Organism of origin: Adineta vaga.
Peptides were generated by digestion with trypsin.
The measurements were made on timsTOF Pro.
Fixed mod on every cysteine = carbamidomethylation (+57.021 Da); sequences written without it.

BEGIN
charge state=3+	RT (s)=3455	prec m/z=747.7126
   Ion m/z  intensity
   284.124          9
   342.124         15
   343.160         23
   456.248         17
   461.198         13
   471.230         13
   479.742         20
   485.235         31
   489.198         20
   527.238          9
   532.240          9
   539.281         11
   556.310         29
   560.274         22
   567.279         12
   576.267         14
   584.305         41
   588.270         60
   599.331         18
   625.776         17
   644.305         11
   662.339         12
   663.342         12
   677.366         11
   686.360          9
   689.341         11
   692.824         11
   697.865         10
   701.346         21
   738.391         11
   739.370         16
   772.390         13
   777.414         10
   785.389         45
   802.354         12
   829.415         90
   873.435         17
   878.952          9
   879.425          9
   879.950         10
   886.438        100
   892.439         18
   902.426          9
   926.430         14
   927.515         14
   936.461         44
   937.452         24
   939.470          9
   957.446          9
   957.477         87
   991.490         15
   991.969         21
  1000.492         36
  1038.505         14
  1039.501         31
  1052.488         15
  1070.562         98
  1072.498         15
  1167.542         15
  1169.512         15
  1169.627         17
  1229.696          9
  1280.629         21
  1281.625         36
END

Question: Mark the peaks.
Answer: {"internal QDV": 343.160, "b4": 485.235, "internal PEDF": 489.198, "a5": 556.310, "b5-NH3": 567.279, "b5": 584.305, "internal PEDFV": 588.270, "y5": 599.331, "b6-H2O": 663.342, "y7": 785.389, "y15++": 829.415, "y16++": 878.952, "y8": 886.438, "y17++": 936.461, "y9-H2O": 939.470, "y9": 957.477, "y18-H2O++": 991.490, "y18-NH3++": 991.969, "y18++": 1000.492, "y10": 1070.562, "b9": 1072.498, "y11": 1169.627}

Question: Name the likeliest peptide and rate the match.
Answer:
- LQQDVPEDFVIATGETHSVR | 0.99

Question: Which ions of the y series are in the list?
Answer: y5, y7, y8, y9, y10, y11, y15, y16, y17 and y18.

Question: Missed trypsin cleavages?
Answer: None.

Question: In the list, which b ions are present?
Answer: b4, b5 and b9.